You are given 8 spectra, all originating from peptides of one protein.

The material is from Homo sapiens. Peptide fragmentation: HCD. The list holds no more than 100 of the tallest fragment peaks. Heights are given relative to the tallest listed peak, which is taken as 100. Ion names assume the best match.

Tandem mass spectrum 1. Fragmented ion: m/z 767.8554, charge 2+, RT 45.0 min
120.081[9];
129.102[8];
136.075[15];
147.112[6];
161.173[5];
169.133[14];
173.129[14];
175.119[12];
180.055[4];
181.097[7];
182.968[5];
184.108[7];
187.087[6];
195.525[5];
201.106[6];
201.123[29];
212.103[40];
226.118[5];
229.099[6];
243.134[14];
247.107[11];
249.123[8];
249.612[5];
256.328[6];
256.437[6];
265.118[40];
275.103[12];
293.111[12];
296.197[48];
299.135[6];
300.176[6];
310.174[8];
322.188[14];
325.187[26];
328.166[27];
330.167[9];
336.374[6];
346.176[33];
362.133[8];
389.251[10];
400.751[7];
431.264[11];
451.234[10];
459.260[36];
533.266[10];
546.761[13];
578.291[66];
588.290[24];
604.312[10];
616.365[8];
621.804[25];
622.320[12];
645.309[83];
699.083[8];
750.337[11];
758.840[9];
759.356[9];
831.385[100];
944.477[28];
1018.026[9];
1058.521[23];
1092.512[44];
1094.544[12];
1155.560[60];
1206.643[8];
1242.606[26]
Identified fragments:
y1 +R 175.119
y2 +F 322.188
y3 +E 451.234
y4 +H 588.290
y5 +G 645.309
y6 +W 831.385
y7 +L 944.477
y8 +N 1058.521
y9 +P 1155.560
y9^2+ 578.291
y10 +S 1242.606
y10^2+ 621.804
b2 +EY 293.111
b2-18 275.103
b3-18 362.133
a2 265.118
internal PN-28 184.108
internal PN 212.103
internal SPN 299.135
internal PNL 325.187
immonium F 120.081
immonium Y 136.075
Proposed peptides:
1) EYSPNLWGHEFR, probability 0.99

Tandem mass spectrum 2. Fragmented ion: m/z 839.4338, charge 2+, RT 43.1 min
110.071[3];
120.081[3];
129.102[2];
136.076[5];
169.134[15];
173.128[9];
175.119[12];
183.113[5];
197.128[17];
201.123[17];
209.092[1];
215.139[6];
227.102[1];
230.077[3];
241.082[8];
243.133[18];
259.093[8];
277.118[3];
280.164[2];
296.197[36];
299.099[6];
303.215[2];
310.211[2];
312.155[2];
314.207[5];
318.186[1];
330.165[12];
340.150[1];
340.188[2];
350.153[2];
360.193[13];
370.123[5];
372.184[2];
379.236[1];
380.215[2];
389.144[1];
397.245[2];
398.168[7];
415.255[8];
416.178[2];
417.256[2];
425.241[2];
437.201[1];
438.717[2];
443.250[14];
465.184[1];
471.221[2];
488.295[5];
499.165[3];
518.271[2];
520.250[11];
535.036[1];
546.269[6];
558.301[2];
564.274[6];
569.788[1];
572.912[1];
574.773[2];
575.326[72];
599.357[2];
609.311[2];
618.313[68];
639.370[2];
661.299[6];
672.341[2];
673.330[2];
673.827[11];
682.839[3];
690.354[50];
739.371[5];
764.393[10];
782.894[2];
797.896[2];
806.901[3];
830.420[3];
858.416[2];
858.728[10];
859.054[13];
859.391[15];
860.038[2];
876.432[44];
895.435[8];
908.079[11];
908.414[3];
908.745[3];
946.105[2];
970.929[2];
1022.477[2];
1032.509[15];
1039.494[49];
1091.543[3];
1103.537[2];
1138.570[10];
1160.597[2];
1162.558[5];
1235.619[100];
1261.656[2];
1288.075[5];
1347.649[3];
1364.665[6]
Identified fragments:
y1 +R 175.119
y2 +K 303.215
y3 +N 417.256
y4 +A 488.295
y5 +S 575.326
y6 +N(deam) 690.354
y7 +W 876.432
y7^2+ 438.717
y8 +Y 1039.494
y8^2+ 520.250
y9 +V 1138.570
y9^2+ 569.788
y10 +P 1235.619
y10^2+ 618.313
y11 +E 1364.665
y11^2+ 682.839
y12^2+ +L 739.371
y13^2+ +S 782.894
b2 +LS 201.123
b3 +L 314.207
b4 +E 443.250
b6 +PV 639.370
b9 +YWN(deam) 1103.537
y5-17 558.301
y6-18 672.341
y6-17 673.330
y7-18 858.416
y8-17 1022.477
y10-18^2+ 609.311
y11-17 1347.649
y11-18^2+ 673.827
b2-18 183.113
b3-18 296.197
b4-18 425.241
a2 173.128
a4 415.255
parent-18^2+ 830.420
internal PV-28 169.134
internal PV 197.128
internal EP-18 209.092
internal LE-28 215.139
internal EP 227.102
internal LE 243.133
internal SLE-18 312.155
internal SLE 330.165
internal LEP 340.188
internal YW 350.153
internal PVY 360.193
internal WN(deam)S 389.144
internal PVYW 546.269
internal PVYWN(deam) 661.299
immonium Y 136.076
Proposed peptides:
1) LSLEPVYWN(deam)SANKR, probability 0.99

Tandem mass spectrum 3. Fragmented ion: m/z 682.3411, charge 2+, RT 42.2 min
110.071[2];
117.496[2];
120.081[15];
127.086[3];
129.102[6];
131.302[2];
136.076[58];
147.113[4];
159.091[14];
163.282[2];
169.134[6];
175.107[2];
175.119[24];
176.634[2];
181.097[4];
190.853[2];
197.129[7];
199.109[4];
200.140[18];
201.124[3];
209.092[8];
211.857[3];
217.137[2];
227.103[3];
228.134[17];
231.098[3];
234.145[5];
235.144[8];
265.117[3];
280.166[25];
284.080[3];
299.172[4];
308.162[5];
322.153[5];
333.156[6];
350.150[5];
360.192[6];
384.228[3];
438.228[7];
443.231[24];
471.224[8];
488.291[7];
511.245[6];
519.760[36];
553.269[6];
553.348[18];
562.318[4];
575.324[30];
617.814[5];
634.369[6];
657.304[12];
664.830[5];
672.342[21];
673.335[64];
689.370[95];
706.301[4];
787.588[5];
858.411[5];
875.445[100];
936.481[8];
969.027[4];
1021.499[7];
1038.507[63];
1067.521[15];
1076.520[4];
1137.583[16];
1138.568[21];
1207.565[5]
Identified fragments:
y1 +R 175.119
y4 +ANK 488.291
y5 +S 575.324
y6 +N 689.370
y7 +W 875.445
y7^2+ 438.228
y8 +Y 1038.507
y8^2+ 519.760
y9 +V 1137.583
y10^2+ +P 617.814
b2 +EP 227.103
y6-17 672.342
y7-17 858.411
y8-17 1021.499
y8-17^2+ 511.245
b2-18 209.092
b3-18 308.162
b4-18 471.224
b5-18 657.304
a2 199.109
parent-18^2+ 673.335
internal PV-28 169.134
internal PV 197.129
internal YW-28 322.153
internal YW 350.150
internal PVY 360.192
immonium Y 136.076
immonium W 159.091
Proposed peptides:
1) EPVYWNSANKR, probability 0.99

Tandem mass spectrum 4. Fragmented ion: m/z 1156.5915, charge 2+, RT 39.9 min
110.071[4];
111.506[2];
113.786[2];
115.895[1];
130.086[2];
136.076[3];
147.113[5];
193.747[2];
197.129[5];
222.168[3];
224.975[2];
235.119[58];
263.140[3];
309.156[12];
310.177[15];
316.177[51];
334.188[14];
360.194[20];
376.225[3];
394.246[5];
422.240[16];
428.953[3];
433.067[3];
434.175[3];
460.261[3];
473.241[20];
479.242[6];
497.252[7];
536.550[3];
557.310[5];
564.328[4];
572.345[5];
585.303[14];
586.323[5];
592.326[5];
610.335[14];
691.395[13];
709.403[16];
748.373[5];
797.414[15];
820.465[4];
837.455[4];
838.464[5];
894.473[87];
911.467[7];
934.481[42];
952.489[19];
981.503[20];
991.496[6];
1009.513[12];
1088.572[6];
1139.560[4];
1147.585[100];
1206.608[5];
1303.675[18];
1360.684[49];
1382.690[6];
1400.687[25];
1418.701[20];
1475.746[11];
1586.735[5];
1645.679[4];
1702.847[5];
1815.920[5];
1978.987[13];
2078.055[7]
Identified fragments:
y1 +K 147.113
y2 +Y 310.177
y3 +Y 473.241
y4 +I 586.323
y6 +PN 797.414
y7 +P 894.473
y8 +S 981.503
y10 +PQ 1206.608
y11 +P 1303.675
y12 +G 1360.684
y15 +VQD 1702.847
y16 +I 1815.920
y17 +Y 1978.987
y18 +V 2078.055
b2 +HP 235.119
b3 +V 334.188
b4 +Y 497.252
b5 +I 610.335
b6 +V 709.403
b7 +Q 837.455
b8 +D 952.489
b9 +G 1009.513
b13 1418.701
y1-17 130.086
y14-17 1586.735
b3-18 316.177
b4-18 479.242
b5-18 592.326
b6-18 691.395
b8-18 934.481
b9-18 991.496
b13-18 1400.687
b17-18^2+ 911.467
parent-18^2+ 1147.585
internal PV 197.129
internal VY 263.140
internal PPN 309.156
internal PVY 360.194
internal VYI 376.225
internal PPNI 422.240
internal PVYIV 572.345
internal PPNIY 585.303
immonium H 110.071
immonium Y 136.076
b7 M+1 838.464
Proposed peptides:
1) HPVYIVQDGPPQSPPNIYYK, probability 0.99

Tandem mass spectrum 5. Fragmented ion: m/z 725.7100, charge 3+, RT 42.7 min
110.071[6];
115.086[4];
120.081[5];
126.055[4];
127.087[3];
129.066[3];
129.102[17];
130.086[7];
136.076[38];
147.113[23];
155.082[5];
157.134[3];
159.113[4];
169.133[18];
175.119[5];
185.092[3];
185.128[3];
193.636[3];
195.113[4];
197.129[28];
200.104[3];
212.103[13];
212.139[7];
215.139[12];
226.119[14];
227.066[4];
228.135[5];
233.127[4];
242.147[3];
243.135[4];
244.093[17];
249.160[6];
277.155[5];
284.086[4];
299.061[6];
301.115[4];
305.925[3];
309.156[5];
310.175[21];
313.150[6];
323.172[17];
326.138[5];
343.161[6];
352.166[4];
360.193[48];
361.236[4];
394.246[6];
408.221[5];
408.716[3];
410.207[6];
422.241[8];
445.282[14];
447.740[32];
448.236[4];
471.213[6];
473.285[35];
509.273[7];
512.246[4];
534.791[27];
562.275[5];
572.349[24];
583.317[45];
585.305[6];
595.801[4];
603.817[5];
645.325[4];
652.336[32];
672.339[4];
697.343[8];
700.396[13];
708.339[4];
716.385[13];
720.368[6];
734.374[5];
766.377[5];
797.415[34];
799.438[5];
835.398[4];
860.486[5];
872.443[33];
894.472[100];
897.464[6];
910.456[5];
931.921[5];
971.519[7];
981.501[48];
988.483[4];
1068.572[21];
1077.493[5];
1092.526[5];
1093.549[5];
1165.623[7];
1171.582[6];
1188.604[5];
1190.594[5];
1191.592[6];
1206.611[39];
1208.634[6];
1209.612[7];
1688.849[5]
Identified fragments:
y1 +K 147.113
y2 +Y 310.175
y6 797.415
y7 +P 894.472
y7^2+ 447.740
y8 +S 981.501
y10 +PQ 1206.611
y10^2+ 603.817
y11^2+ +P 652.336
b2 +PV 197.129
b3 +Y 360.193
b5 +IV 572.349
b6 +Q 700.396
b8 +DG 872.443
y1-18 129.102
y1-17 130.086
y9-17 1092.526
y10-18 1188.604
y12-17^2+ 672.339
a2 169.133
internal GP-28 127.087
internal GP 155.082
internal SP 185.092
internal PP 195.113
internal PN 212.103
internal PQ 226.119
internal VQ 228.135
internal QD 244.093
internal YI-28 249.160
internal YI 277.155
internal QDG 301.115
internal PPN 309.156
internal PQS 313.150
internal PPQ 323.172
internal VQD 343.161
internal PPNI 422.241
internal PPNIY 585.305
immonium Y 136.076
Proposed peptides:
1) PVYIVQDGPPQSPPNIYYK, probability 0.99

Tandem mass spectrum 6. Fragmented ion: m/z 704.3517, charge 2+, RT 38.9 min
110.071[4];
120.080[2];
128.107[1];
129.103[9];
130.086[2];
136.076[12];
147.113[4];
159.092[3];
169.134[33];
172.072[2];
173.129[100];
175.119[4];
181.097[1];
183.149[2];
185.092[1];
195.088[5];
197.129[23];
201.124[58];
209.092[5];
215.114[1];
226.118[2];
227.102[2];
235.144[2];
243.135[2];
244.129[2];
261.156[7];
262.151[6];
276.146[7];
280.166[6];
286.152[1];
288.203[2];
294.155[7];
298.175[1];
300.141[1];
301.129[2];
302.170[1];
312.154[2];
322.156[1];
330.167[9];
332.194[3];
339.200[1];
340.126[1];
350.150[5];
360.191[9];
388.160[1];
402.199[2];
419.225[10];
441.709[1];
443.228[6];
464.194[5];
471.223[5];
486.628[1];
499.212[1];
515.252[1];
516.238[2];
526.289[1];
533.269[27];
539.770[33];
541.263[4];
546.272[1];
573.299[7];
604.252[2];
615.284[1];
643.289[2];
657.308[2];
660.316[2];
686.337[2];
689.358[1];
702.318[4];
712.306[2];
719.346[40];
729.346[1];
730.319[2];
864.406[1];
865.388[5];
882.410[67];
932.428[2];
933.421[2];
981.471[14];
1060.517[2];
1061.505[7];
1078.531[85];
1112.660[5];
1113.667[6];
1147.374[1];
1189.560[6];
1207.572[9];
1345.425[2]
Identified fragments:
y1 +K 147.113
y2 +N 261.156
y3 +A 332.194
y4 +S 419.225
y5 +N 533.269
y6 +W 719.346
y7 +Y 882.410
y7^2+ 441.709
y8 +V 981.471
y9 +P 1078.531
y9^2+ 539.770
y10 +E 1207.572
b2 +SL 201.124
b3 +E 330.167
b5 +PV 526.289
b6 +Y 689.358
y1-18 129.103
y1-17 130.086
y2-17 244.129
y4-17 402.199
y5-18 515.252
y5-17 516.238
y6-17 702.318
y7-18 864.406
y7-17 865.388
y9-18 1060.517
y9-17 1061.505
y10-18 1189.560
b3-18 312.154
a2 173.129
a3 302.170
internal PV-28 169.134
internal PV 197.129
internal EP-18 209.092
internal EP 227.102
internal LE 243.135
internal WN 301.129
internal YW-28 322.156
internal YW 350.150
internal PVY 360.191
internal WNS 388.160
internal YWN 464.194
internal PVYW 546.272
internal PVYWN 660.316
immonium Y 136.076
immonium W 159.092
Proposed peptides:
1) SLEPVYWNSANK, probability 0.99

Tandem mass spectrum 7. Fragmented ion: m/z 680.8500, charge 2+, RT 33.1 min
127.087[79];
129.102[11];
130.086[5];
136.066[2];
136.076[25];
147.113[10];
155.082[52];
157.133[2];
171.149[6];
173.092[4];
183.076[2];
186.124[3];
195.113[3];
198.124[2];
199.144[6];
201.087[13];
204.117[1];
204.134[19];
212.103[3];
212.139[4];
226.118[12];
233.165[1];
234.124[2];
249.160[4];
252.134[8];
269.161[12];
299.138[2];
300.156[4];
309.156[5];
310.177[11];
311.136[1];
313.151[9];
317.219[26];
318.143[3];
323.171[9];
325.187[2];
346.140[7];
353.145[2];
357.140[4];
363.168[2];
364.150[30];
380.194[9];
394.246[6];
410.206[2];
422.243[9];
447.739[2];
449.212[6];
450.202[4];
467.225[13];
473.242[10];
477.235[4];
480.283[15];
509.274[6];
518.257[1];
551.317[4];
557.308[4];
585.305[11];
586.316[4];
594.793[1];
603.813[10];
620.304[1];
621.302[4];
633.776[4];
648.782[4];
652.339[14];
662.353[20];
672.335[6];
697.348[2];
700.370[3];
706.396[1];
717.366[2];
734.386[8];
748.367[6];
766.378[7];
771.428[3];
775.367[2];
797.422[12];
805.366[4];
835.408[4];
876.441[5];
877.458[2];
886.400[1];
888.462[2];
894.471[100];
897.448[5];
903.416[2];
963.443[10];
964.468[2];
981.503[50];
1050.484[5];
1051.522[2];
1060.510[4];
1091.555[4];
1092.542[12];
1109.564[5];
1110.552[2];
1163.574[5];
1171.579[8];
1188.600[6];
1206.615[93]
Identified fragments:
y1 +K 147.113
y2 +Y 310.177
y3 +Y 473.242
y4 +I 586.316
y5 +N 700.370
y6 +P 797.422
y7 +P 894.471
y7^2+ 447.739
y8 +S 981.503
y9 +Q 1109.564
y10 +P 1206.615
y10^2+ 603.813
y11^2+ +P 652.339
b2 +GP 155.082
b3 +P 252.134
b4 +Q 380.194
b5 +S 467.225
b8 +PPN 775.367
b9 +I 888.462
b10 +Y 1051.522
y1-18 129.102
y1-17 130.086
y8-17 964.468
y9-18 1091.555
y9-17 1092.542
y10-18 1188.600
b3-18 234.124
b4-17 363.168
b5-18 449.212
b5-17 450.202
a2 127.087
parent-17^2+ 672.335
internal PP 195.113
internal PQ-28 198.124
internal PN 212.103
internal PQ 226.118
internal PPN 309.156
internal PQS 313.151
internal PPQ 323.171
internal PNI 325.187
internal PPQS 410.206
internal PPNI 422.243
internal PPNIY 585.305
internal PQSPPN 621.302
internal PPNIYY 748.367
immonium Y 136.076
Proposed peptides:
1) GPPQSPPNIYYK, probability 0.99

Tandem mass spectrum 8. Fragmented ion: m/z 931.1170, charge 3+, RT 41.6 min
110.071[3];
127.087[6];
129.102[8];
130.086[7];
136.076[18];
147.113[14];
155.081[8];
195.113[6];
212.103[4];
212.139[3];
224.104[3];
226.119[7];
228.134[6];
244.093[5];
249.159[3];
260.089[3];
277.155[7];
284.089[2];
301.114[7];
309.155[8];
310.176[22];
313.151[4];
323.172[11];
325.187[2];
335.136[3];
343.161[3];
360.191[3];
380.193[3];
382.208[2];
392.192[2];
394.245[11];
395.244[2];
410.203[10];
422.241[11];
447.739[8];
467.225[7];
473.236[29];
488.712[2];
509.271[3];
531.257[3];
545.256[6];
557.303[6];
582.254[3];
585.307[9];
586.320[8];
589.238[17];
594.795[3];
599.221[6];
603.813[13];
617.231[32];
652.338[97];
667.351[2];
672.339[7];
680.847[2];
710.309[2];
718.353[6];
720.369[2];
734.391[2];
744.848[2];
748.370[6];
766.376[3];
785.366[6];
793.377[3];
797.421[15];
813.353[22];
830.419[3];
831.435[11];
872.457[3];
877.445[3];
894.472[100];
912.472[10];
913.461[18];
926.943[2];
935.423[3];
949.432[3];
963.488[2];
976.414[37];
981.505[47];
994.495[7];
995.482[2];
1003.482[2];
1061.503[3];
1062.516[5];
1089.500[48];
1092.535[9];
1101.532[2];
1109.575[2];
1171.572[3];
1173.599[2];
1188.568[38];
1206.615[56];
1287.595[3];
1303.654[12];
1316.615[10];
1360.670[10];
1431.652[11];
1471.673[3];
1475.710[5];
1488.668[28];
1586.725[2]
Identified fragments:
y1 +K 147.113
y2 +Y 310.176
y3 +Y 473.236
y4 +I 586.320
y6 +PN 797.421
y7 +P 894.472
y7^2+ 447.739
y8 +S 981.505
y9 +Q 1109.575
y10 +P 1206.615
y10^2+ 603.813
y11 +P 1303.654
y11^2+ 652.338
y12^2+ +G 680.847
y13 +D 1475.710
b3 +SGD 260.089
b6 +YGH 617.231
b8 +PV 813.353
b9 +Y 976.414
b9^2+ 488.712
b10 +I 1089.500
b10^2+ 545.256
b11 +V 1188.568
b11^2+ 594.795
b12 +Q 1316.615
b13 +D 1431.652
b14 +G 1488.668
b14^2+ 744.848
b15^2+ +P 793.377
b18^2+ +PQS 949.432
y1-18 129.102
y1-17 130.086
y7-17 877.445
y8-18 963.488
y9-17 1092.535
y12-17^2+ 672.339
b6-18 599.221
a6 589.238
a10 1061.503
internal GP-28 127.087
internal GP 155.081
internal PP 195.113
internal PN 212.103
internal PQ 226.119
internal VQ 228.134
internal QD 244.093
internal YI-28 249.159
internal YI 277.155
internal QDG 301.114
internal PPN 309.155
internal PQS 313.151
internal PPQ 323.172
internal PNI 325.187
internal VQD 343.161
internal PVY 360.191
internal GPPQ 380.193
internal PPQS 410.203
internal PPNI 422.241
internal PPNIY 585.307
internal PPNIYY 748.370
immonium H 110.071
immonium Y 136.076
Proposed peptides:
1) SGDYGHPVYIVQDGPPQSPPNIYYK, probability 0.99

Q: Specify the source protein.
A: Ephrin-B3 (EFNB3, Q15768).

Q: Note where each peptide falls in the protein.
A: LSLEPVYWNSANKR (28-41), SLEPVYWNSANK (29-40), EPVYWNSANKR (31-41), EYSPNLWGHEFR (119-130), SGDYGHPVYIVQDGPPQSPPNIYYK (315-339), HPVYIVQDGPPQSPPNIYYK (320-339), PVYIVQDGPPQSPPNIYYK (321-339), GPPQSPPNIYYK (328-339).

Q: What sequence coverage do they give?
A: Covered: 51 of 340 residues = 15%.